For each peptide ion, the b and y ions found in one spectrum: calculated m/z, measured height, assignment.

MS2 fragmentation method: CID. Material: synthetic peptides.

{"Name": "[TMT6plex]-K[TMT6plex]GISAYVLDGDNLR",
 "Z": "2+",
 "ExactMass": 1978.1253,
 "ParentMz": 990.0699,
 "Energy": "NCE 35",
 "mz_values": [1405.846, 574.294, 402.246, 1577.894, 703.426, 901.474, 1392.712, 587.428, 1177.734, 846.472, 1078.666, 1222.606, 757.534, 903.014, 915.603, 689.321, 789.451, 802.405, 644.450, 1290.819, 589.371, 844.566, 1064.537, 1135.574, 1805.021, 731.937, 1335.690, 1691.937, 288.203, 645.913, 1462.867],
 "intensity_values": [100, 79, 28, 24, 19, 18, 16, 15, 14, 13, 13, 12, 11, 11, 11, 10, 10, 10, 9, 9, 7, 6, 6, 5, 4, 2, 2, 2, 1, 1, 1],
 "annotation": ["b9", "y5", "y3", "b11", "b9²⁺", "y8", "y13", "b1", "b7", "b12²⁺", "b6", "y11", "b3", "b13²⁺", "b5", "y6", "b11²⁺", "y7", "b2", "b8", "b7²⁺", "b4", "y9", "y10", "b13", "b10²⁺", "y12", "b12", "y2", "b8²⁺", "b10"]}

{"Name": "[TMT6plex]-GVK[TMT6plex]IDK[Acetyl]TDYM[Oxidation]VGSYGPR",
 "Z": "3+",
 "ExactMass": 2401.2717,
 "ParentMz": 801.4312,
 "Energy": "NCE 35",
 "mz_values": [486.318, 679.408, 773.846, 760.940, 1431.657, 1045.477, 621.895, 735.378, 834.458, 428.805, 571.371, 636.310, 1114.587, 1066.061, 492.257, 716.332, 1009.017, 1160.504, 372.263, 386.260, 579.289, 580.756, 883.992, 956.019, 971.629, 1037.550, 287.192, 329.193, 523.242, 631.280, 743.518, 856.602, 882.414, 912.503, 1242.782, 1261.552],
 "intensity_values": [100, 65, 18, 14, 14, 13, 7, 7, 7, 6, 6, 5, 5, 4, 3, 3, 3, 3, 2, 2, 2, 2, 2, 2, 2, 2, 1, 1, 1, 1, 1, 1, 1, 1, 1, 1],
 "annotation": ["b5²⁺", "b8²⁺", "y13²⁺", "b9²⁺", "y12", "y9", "b7²⁺", "y7", "b10²⁺", "b4²⁺", "b6²⁺", "y6", "b16²⁺", "b15²⁺", "y4", "y12²⁺", "y15²⁺", "y10", "b3²⁺", "b2", "y5", "y10²⁺", "b11²⁺", "b13²⁺", "b5", "b14²⁺", "b1", "y3", "y9²⁺", "y11²⁺", "b3", "b4", "y8", "b12²⁺", "b7", "y11"]}

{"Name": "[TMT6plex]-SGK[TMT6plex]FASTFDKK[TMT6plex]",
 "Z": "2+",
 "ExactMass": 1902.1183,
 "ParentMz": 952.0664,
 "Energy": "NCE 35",
 "mz_values": [764.432, 376.276, 700.385, 765.458, 504.371, 1529.909, 317.202, 867.514, 1399.762, 731.482, 766.466, 878.550],
 "intensity_values": [100, 51, 13, 11, 10, 4, 2, 2, 2, 1, 1, 1],
 "annotation": ["b10²⁺", "y1", "b9²⁺", "y9²⁺", "y2", "y9", "b1", "y5", "b9", "b3", "y4", "b4"]}

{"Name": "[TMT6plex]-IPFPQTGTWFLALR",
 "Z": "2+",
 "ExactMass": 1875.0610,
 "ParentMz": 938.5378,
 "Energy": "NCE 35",
 "mz_values": [1289.700, 1533.821, 1064.589, 963.541, 645.354, 1436.769, 619.393, 805.472, 1192.647, 1517.835, 812.487, 1701.957, 1071.604, 440.307, 767.414, 1257.683, 1404.751, 1588.873, 472.324, 906.520, 359.240, 718.888, 913.534, 970.556],
 "intensity_values": [100, 90, 42, 23, 18, 11, 9, 9, 9, 8, 7, 7, 6, 5, 5, 5, 5, 5, 4, 4, 3, 2, 2, 2],
 "annotation": ["y11", "y13", "y9", "y8", "y11²⁺", "y12", "y5", "y6", "y10", "b11", "b5", "b13", "b8", "b2", "y13²⁺", "b9", "b10", "b12", "y4", "y7", "y3", "y12²⁺", "b6", "b7"]}

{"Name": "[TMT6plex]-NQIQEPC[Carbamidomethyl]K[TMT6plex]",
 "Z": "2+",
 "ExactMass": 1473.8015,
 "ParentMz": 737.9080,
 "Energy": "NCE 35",
 "mz_values": [633.359, 842.457, 376.276, 890.460, 472.272, 585.356, 713.414, 762.402, 344.213, 1099.540, 1003.544, 1131.603, 536.306, 502.276, 566.305, 939.510],
 "intensity_values": [100, 73, 36, 36, 31, 30, 22, 19, 18, 18, 17, 6, 4, 3, 3, 2],
 "annotation": ["y3", "b5", "y1", "y5", "b2", "b3", "b4", "y4", "b1", "b7", "y6", "y7", "y2", "y6²⁺", "y7²⁺", "b6"]}

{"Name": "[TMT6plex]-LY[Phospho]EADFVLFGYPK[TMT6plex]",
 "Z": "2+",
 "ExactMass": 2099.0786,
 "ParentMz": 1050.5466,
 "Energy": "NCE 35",
 "mz_values": [473.328, 901.391, 953.566, 1147.527, 693.413, 1199.703, 840.482, 1260.611, 1627.765, 1407.680, 1464.701, 715.327, 636.392, 376.276, 786.364, 343.254, 1385.767, 526.821, 586.284, 1314.729, 879.423, 1514.809, 1724.817, 1757.839, 757.908, 477.287, 600.355, 657.868, 1052.634],
 "intensity_values": [100, 99, 76, 61, 59, 53, 52, 47, 46, 37, 18, 16, 14, 13, 13, 11, 11, 9, 9, 9, 4, 4, 4, 4, 3, 2, 2, 2, 2],
 "annotation": ["y2", "b5", "y6", "b7", "y4", "y8", "y5", "b8", "b11", "b9", "b10", "b3", "y3", "y1", "b4", "b1", "y10", "y7²⁺", "b2", "y9", "y12²⁺", "y11", "b12", "y12", "y11²⁺", "y6²⁺", "y8²⁺", "y9²⁺", "y7"]}